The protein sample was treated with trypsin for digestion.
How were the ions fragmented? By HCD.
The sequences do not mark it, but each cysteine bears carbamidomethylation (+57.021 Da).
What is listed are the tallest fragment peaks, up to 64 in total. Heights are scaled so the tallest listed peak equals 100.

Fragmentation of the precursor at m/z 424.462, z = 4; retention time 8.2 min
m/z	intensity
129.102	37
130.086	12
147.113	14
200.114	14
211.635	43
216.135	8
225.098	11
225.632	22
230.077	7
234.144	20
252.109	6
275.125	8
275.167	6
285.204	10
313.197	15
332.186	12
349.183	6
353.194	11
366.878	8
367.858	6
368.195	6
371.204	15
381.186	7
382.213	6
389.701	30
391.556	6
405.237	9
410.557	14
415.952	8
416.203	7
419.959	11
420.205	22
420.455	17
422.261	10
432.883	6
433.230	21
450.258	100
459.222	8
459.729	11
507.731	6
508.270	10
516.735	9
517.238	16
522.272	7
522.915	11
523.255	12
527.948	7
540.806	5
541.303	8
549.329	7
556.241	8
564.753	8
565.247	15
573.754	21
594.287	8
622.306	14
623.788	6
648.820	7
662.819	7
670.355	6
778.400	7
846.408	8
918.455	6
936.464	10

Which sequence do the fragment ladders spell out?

Precursor at m/z 424.462 and 4+, hence neutral mass 1693.819 Da.

y series, read from the C-terminus, starting from water plus a proton (19.018):
y1 147.113: +128.095 = K
y2 234.144: +87.031 = S
y3 371.204: +137.060 = H
y4 508.270: +137.066 = H
y5 622.306: +114.036 = N
y7 846.408: +224.102 = possibly H + S
Between the last y ion and the whole peptide (MH+): 848.42 = a gap (residues unknown)

b ladder as read from the N-terminus, with a proton (1.007) as the base:
b? 200.114: +199.107 = possibly A + Q
b? 313.197: +113.083 = L/I
b? 450.258: +137.061 = H
b? 549.329: +99.071 = V
b? 778.400: +229.071 = possibly D + N
b? 936.464: +158.064 = possibly A + S, or G + T

Between the cleavages of b 778.400 and y 846.408, by the precursor mass: 71.03 = A
Between the cleavages of b 936.464 and y 846.408, by the precursor mass: 87.04 = S
Between the cleavages of b 936.464 and y 622.306, by the precursor mass: 137.06 = H

Putting the steps together: <199.107>LHV<229.071>ASHNHHSK. This is not a full sequence. Mass does not tell L from I, so L stands for either.

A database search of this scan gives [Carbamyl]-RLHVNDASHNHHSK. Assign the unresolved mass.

[Carbamyl]-R accounts for the 199.107 gap (calc. 199.107).
ND accounts for the 229.071 gap (calc. 229.070).
The whole peptide comes to 1693.815 Da, against 1693.819 measured.

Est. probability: 99%
Identified fragments:
450.258: b3
129.102: y1-H2O
389.701: b6++
225.632: b3++
420.205: precursor-NH3++++
433.230: b3-NH3
573.754: y10++
234.144: y2
420.455: precursor-NH3++++ isotope
313.197: b2
371.204: y3
565.247: y10-NH3++
200.114: b1
147.113: y1
622.306: y5
130.086: y1-NH3
332.186: b5++
419.959: precursor-H2O++++
353.194: y3-H2O
225.098: internal SH
459.729: b8-H2O++
422.261: a3
508.270: y4
285.204: a2
936.464: b8
516.735: y9++
846.408: y7
275.125: internal HH
459.222: y8++
594.287: b10++
564.753: y10-H2O++
216.135: y2-H2O
549.329: b4
230.077: internal ND
778.400: b6
381.186: b6-NH3++
662.819: b11++
507.731: y9-H2O++
918.455: b8-H2O
275.167: b4++
252.109: internal HN